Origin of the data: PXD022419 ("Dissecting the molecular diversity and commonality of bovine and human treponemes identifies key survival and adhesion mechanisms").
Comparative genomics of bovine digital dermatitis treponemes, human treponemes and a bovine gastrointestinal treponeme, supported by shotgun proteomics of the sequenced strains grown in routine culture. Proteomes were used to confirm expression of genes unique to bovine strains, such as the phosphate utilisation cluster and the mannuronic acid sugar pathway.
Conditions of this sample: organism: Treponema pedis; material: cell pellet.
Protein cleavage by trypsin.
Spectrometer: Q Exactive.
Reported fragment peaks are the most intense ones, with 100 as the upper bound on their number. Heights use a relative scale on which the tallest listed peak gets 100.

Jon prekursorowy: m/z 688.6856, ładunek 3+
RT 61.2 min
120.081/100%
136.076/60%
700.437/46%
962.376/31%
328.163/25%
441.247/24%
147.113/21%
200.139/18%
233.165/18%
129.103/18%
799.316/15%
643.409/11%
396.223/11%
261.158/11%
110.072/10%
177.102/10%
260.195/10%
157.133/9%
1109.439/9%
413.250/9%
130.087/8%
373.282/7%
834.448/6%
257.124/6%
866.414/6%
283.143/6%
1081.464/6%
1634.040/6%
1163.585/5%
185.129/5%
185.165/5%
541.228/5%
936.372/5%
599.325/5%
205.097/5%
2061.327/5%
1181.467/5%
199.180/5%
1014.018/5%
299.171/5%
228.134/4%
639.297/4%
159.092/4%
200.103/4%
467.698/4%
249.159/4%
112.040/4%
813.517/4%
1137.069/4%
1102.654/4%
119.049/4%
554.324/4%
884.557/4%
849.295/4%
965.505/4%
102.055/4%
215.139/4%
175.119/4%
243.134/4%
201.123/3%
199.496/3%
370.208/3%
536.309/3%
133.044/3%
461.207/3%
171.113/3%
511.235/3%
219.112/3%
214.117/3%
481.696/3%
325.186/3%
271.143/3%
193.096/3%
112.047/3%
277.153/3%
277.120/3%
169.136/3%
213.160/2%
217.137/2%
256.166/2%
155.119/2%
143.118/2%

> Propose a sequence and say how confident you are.
IMEHGAC[+57.0215]YFAAIGGAAALIK (secure, 99%)

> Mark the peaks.
102.055 (imm. E), 110.072 (imm. H), 120.081 (imm. F), 129.103 (y1-H2O), 130.087 (y1-NH3), 133.044 (imm. C(cam)), 136.076 (imm. Y), 143.118 (IG-CO internal), 147.113 (y1), 157.133 (AI-CO internal), 171.113 (IG internal), 185.129 (AI internal), 200.103 (GAA internal), 214.117 (AAA internal), 217.137 (a2), 219.112 (FA internal), 228.134 (IGG internal), 256.166 (AAI internal), 257.124 (GGAA internal), 260.195 (y2), 299.171 (AIGG internal), 373.282 (y3), 481.696 (b8²⁺), 511.235 (b4), 639.297 (b6), 643.409 (y7), 700.437 (y8), 799.316 (b7), 813.517 (y9), 884.557 (y10), 962.376 (b8), 1081.464 (a9), 1102.654 (y12), 1109.439 (b9)